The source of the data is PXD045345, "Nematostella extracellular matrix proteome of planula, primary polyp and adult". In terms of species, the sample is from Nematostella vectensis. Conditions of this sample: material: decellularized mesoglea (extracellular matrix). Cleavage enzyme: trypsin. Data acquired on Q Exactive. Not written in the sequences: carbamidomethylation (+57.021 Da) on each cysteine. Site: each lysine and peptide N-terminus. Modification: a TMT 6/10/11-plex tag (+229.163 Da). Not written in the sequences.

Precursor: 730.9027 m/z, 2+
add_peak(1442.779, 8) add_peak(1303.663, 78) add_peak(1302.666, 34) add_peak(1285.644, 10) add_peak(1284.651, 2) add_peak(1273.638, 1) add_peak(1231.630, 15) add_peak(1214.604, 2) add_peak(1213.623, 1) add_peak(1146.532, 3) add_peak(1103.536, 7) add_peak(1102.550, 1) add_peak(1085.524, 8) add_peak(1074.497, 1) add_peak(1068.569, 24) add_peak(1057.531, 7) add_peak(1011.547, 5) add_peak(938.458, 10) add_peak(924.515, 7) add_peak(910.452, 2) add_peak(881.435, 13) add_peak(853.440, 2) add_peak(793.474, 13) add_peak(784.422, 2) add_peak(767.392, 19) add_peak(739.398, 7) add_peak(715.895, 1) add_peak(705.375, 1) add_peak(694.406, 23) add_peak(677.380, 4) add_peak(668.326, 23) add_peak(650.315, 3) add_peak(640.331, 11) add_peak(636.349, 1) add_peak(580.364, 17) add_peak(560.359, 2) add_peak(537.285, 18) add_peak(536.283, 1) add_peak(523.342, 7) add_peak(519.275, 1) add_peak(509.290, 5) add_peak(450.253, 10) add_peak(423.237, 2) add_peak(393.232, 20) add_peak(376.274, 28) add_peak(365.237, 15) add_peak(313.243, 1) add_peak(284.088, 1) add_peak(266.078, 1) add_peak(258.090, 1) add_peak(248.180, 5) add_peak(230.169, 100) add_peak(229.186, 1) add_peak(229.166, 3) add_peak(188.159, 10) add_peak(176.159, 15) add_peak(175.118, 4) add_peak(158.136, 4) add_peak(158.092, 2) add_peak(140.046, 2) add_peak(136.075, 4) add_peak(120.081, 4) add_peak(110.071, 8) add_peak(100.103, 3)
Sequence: YGSMVNGFK - secure
Molecular formula: C61[13C]8H107N13[15N]2O17S
Theoretical neutral mass: 1459.7899 Da
Precursor mass error: +0.6 ppm
Share of listed intensity explained: 63%
Bond coverage: 8 of 8
Measured neutral mass: 1459.791 Da
Residues whose order the peaks leave open: none
Fragment annotation:
376.274: y1
523.342: y2
580.364: y3
694.406: y4
793.474: y5
924.515: y6
1011.547: y7
1068.569: y8
393.232: b1
450.253: b2
537.285: b3
668.326: b4
767.392: b5
881.435: b6
938.458: b7
1085.524: b8
677.380: y4-NH3
519.275: b3-H2O
650.315: b4-H2O
365.237: a1
509.290: a3
640.331: a4
739.398: a5
853.440: a6
1057.531: a8
120.081: Imm-F
136.075: Imm-Y
230.169: tag ion